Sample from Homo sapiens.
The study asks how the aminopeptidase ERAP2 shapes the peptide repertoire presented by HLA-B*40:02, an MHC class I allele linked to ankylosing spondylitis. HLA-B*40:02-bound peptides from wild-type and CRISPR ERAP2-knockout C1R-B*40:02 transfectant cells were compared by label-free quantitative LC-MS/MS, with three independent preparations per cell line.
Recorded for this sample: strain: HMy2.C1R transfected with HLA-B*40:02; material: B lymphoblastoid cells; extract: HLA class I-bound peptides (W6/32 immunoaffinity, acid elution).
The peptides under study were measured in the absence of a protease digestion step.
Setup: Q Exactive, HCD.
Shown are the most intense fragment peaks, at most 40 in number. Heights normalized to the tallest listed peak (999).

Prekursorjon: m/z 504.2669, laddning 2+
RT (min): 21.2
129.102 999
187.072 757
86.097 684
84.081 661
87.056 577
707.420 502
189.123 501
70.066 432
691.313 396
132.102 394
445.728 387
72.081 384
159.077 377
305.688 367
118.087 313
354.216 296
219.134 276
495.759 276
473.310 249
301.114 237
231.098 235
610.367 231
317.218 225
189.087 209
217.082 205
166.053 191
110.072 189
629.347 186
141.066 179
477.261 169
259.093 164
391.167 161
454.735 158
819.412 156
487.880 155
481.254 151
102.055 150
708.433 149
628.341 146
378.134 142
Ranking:
#1 GENPHGVKAV [99%]
Molecular formula: C43H70N14O14; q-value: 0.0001; Protein's organism: Homo sapiens; Stretches of unproven order: G1-E2, G6-V7
Annotation:
imm(P) 70.066
imm(V) 72.081
imm(K-NH3) 84.081
imm(N) 87.056
imm(E) 102.055
imm(H) 110.072
y1 118.087
a2 159.077
b2 187.072
y2 189.123
b3 301.114
y6++ 305.688
y3 317.218
y7++ 354.216
b9++ 445.728
y5 473.310
parent-NH3++ 495.759
y6 610.367
b7 691.313
y7 707.420
b8 819.412